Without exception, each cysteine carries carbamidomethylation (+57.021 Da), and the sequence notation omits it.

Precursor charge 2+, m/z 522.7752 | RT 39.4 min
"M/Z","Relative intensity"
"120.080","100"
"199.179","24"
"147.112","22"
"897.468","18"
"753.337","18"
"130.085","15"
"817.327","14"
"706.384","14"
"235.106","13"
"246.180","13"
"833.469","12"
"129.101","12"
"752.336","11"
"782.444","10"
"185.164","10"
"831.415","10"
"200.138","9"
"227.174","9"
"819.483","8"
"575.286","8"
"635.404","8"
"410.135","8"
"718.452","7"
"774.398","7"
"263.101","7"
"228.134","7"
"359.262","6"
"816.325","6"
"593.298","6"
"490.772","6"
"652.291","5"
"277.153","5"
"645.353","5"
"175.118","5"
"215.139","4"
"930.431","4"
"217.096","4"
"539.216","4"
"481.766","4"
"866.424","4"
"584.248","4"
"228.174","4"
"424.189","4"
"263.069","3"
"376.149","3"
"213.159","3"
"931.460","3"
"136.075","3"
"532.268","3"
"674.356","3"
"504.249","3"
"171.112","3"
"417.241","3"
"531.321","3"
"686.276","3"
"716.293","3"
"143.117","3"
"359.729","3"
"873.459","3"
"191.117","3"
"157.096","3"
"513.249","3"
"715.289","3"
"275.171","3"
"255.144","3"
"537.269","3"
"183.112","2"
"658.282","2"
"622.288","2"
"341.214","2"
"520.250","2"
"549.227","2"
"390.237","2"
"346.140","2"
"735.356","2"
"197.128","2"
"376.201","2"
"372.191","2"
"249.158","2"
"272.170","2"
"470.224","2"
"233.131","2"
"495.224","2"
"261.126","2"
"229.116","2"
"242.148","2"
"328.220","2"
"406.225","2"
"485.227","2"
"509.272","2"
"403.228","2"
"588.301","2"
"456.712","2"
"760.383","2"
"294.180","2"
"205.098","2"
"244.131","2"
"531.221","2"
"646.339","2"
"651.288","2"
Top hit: FDM[+15.9949]IYIVK (99%)
Elemental formula: C50H77N9O13S
Calculated mass: 1043.5362 Da
Bond coverage: 6 of 7
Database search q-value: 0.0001
Stretches of unproven order: I4-Y5
Marked peaks:
ion	m/z
immonium F	120.08
y1-H2O	129.10
y1-NH3	130.09
immonium Y	136.08
y1	147.11
a2	235.11
y2	246.18
b2	263.10
b3-CH4SO	346.14
y3	359.26
int(DM[+15.9949]I)	376.15
int(IYI)	390.24
b3	410.14
int(M[+15.9949]IY)	424.19
precursor-CH4SO^2+	490.77
int(M[+15.9949]IYI)	537.27
int(DM[+15.9949]IY)	539.22
y5	635.40
a5	658.28
b5	686.28
y6	782.44
y7-CH4SO	833.47
y7	897.47

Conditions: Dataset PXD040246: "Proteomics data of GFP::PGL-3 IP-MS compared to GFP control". The sample was obtained from Caenorhabditis elegans. Sample conditions: material: embryos; treatment: heat stress (26 °C); extract: GFP-Trap immunoprecipitation. Proteins were subjected to digestion with trypsin. Fragmentation: HCD; instrument: Orbitrap Exploris 480.